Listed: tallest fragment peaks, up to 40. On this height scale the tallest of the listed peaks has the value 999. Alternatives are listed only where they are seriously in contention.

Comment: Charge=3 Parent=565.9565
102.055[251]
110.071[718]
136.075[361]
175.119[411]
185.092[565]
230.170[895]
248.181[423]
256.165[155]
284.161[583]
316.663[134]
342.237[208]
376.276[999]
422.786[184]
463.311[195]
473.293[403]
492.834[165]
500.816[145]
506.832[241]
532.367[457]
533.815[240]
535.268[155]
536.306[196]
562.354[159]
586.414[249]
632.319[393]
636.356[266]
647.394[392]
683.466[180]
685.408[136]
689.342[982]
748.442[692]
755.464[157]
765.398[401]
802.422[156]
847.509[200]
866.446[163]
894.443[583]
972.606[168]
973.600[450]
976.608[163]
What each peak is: 175.119 is y1 +R, 535.268 is y4 +SIC[+57.0215], 632.319 is y5 +P, 316.663 is y5(2+), 689.342 is y6 +G, 802.422 is y7 +I, 473.293 is b2 +K[+229.1629]D, 636.356 is b3 +Y, 765.398 is b4 +E, 894.443 is b5 +E, 866.446 is a5, 102.055 is E immonium, 136.075 is Y immonium, 230.170 is whole tag
Sequence: K[+229.1629]DYEEIGPSIC[+57.0215]R (very strong, 99%)
Modifications: a TMT 6/10/11-plex tag on K1 and carbamidomethylation on C11; Formula: C70[13C]4H119N18[15N]O24S; Monoisotopic mass: 1694.8501 Da; Precursor mass error: -1.4 ppm; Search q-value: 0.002; Measured neutral mass: 1694.848 Da

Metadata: Sample organism: Felis catus. Recorded for this sample: material: kidney cortex. The digestion used trypsin. Source instrument: Orbitrap Fusion Lumos.